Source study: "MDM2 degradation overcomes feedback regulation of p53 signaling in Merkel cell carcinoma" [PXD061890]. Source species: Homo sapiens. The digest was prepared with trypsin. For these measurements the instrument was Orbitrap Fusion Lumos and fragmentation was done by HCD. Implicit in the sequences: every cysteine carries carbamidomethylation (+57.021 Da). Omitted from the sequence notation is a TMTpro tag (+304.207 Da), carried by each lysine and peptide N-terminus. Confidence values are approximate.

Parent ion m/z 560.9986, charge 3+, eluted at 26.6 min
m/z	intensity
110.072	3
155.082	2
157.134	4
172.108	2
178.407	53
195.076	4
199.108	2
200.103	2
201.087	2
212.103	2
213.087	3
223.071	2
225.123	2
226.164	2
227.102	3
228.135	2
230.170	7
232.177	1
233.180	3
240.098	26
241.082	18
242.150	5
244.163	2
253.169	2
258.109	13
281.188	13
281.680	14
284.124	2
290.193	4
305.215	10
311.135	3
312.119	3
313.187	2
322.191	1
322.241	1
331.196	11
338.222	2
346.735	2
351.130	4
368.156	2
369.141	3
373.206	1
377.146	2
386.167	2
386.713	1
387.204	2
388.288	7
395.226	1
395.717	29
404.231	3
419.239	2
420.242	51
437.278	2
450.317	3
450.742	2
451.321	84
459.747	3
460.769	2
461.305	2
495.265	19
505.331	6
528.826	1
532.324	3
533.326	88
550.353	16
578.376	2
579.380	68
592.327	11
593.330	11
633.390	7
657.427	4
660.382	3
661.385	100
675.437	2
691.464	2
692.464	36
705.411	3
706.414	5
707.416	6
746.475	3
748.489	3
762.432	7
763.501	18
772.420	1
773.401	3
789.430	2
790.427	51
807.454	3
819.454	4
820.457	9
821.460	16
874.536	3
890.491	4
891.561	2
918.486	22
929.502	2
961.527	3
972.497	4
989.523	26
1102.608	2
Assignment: DIQEQALQK - very high
Modified residues: only the fixed ones
Molecular formula: C61[13C]14H127N15[15N]4O23
Calculated mass: 1679.9703 Da
Mass error: +2.2 ppm
Intensity explained: 66%
Bond coverage: 8 of 8
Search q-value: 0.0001
Protein match: Histone acetyltransferase KAT6A (KAT6A, Q92794)
Location: 487-495
Organism: Homo sapiens
Observed mass: 1679.974 Da
Stretches of unproven order: none
Peak assignments: 172.108 internal QA-CO, 200.103 internal QA, 226.164 y1++, 240.098 internal QE-H2O, 242.150 internal IQ, 258.109 internal QE, 281.680 y2-NH3++, 290.193 y2++, 305.215 cleaved tag, 313.187 internal QAL, 338.222 y3-NH3++, 346.735 y3++, 368.156 internal QEQ-H2O, 386.167 internal QEQ, 420.242 b1, 451.321 y1, 505.331 a2, 533.326 b2, 579.380 y2, 633.390 a3, 661.385 b3, 675.437 y3-NH3, 692.464 y3, 746.475 y4-NH3, 762.432 a4, 763.501 y4, 772.420 b4-H2O, 773.401 b4-NH3, 790.427 b4, 874.536 y5-NH3, 890.491 a5, 891.561 y5, 918.486 b5, 961.527 a6, 972.497 b6-NH3, 989.523 b6, 1102.608 b7